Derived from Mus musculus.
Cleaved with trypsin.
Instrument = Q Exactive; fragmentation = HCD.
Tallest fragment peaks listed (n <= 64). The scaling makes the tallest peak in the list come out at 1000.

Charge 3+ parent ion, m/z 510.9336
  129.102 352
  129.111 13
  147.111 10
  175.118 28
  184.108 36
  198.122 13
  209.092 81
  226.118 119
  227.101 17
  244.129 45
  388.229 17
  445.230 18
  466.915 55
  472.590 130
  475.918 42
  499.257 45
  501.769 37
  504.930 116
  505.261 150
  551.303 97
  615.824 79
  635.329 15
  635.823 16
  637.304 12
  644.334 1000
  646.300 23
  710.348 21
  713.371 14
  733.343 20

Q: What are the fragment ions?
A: 129.11 -> imm R | 175.12 -> y1 | 226.12 -> b2-18 | 227.10 -> b2-17 | 244.13 -> b2 | 388.23 -> y3 | 445.23 -> y7^2 | 472.59 -> y12^3 | 499.26 -> y4-18 | 501.77 -> y8^2 | 504.93 -> parent-18^3 | 505.26 -> parent-17^3 | 551.30 -> y9^2 | 615.82 -> y10^2 | 635.33 -> y11-18^2 | 635.82 -> y11-17^2 | 644.33 -> y11^2 | 733.34 -> y6

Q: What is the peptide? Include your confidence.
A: DKGEVIRESENVR
Confidence in the match: 0.99